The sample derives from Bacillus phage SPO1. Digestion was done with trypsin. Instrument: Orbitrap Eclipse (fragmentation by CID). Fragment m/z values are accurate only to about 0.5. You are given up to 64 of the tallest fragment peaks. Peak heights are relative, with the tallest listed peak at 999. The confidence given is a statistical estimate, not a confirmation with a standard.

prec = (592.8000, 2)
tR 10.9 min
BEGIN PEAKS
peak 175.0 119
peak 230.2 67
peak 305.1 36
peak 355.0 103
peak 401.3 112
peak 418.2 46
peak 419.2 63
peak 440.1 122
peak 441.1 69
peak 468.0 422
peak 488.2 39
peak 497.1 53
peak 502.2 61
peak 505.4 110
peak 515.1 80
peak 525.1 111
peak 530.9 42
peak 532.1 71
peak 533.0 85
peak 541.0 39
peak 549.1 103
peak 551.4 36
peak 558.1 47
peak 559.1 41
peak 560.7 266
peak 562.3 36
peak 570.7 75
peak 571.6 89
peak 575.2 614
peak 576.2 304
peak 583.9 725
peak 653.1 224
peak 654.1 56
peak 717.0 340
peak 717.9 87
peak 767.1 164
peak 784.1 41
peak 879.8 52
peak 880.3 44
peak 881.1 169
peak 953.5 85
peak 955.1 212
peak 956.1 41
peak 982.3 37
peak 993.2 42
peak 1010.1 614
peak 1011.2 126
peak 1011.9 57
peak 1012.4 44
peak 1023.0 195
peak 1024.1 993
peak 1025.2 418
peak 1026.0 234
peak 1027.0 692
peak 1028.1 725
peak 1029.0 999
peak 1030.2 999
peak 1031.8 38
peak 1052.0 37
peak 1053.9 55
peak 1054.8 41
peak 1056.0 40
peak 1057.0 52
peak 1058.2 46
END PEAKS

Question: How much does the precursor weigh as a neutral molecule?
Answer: Applying (m/z − 1.00728) × 2 yields 1183.585 Da.

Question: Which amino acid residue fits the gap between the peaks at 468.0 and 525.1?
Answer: The observed gap, 57.1, agrees with the residue mass of glycine (G), 57.0.

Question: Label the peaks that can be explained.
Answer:
* 175.0 = y1
* 532.1 = y4
* 717.0 = y6
* 468.0 = b1
* 525.1 = b2
* 653.1 = b3
* 767.1 = b4
* 881.1 = b5
* 1010.1 = b6
* 515.1 = y4-17
* 993.2 = b6-17
* 440.1 = a1
* 497.1 = a2
* 982.3 = a6
* 583.9 = p-18^2+
* 654.1 = b3 isotope
* 717.9 = y6 isotope
* 1011.2 = b6 isotope

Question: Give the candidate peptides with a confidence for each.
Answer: {"(tmtpro)-YGQNNER": "very high, 99%"}

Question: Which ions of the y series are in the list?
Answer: y1, y4 and y6.

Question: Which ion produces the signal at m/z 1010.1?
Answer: The signal at m/z 1010.1 is annotated b6: the first 6 residues (YGQNNE), charge 1+.